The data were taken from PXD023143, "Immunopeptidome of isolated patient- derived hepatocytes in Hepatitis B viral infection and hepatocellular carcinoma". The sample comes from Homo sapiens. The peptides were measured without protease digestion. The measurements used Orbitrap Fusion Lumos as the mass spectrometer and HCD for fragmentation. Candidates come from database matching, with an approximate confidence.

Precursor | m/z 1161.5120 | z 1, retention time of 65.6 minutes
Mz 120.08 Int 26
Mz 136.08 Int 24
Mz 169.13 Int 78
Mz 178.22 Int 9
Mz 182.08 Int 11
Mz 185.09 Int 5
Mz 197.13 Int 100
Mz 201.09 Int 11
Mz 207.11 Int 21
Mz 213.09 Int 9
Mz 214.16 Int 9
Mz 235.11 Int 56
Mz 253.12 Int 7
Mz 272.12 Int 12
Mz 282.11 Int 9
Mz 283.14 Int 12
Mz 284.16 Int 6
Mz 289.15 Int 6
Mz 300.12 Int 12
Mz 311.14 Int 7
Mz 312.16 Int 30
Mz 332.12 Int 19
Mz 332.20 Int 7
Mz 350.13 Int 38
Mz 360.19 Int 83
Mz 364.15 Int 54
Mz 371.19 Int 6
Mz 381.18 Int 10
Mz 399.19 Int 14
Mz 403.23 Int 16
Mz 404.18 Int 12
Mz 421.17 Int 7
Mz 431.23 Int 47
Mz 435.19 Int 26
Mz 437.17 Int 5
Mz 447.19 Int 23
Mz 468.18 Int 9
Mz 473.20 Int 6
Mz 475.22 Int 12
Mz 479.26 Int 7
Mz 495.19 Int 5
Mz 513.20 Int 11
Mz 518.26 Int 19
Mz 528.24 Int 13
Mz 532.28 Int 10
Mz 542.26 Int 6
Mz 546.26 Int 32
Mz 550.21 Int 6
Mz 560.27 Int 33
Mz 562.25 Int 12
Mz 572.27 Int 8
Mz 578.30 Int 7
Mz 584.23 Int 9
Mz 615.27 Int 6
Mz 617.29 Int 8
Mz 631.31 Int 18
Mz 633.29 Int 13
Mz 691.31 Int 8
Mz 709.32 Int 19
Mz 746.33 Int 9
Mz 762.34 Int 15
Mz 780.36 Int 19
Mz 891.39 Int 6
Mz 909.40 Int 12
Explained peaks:
182.08: y1
253.12: y2
235.11: b2
350.13: b3
447.19: b4
546.26: b5
709.32: b6
780.36: b7
909.40: b8
364.15: y3-H2O
435.19: y4-H2O
528.24: b5-H2O
691.31: b6-H2O
762.34: b7-H2O
891.39: b8-H2O
207.11: a2
518.26: a5
272.12: int AEA
282.11: int SDP-H2O
300.12: int SDP
312.16: int DPV
360.19: int PVY
399.19: int SDPV
431.23: int PVYA
475.22: int DPVY
560.27: int PVYAE
631.31: int PVYAEA
120.08: Imm-F
136.08: Imm-Y
Interpretation: FSDPVYAEAY (confidence 99%)
Formula: C55H72N10O18
Calculated monoisotopic mass: 1160.5026 Da
Precursor error: +1.8 ppm
Explained intensity: 60%
Backbone bonds with an ion: 8 of 9
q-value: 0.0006
Residues the ladder does not order: F1-S2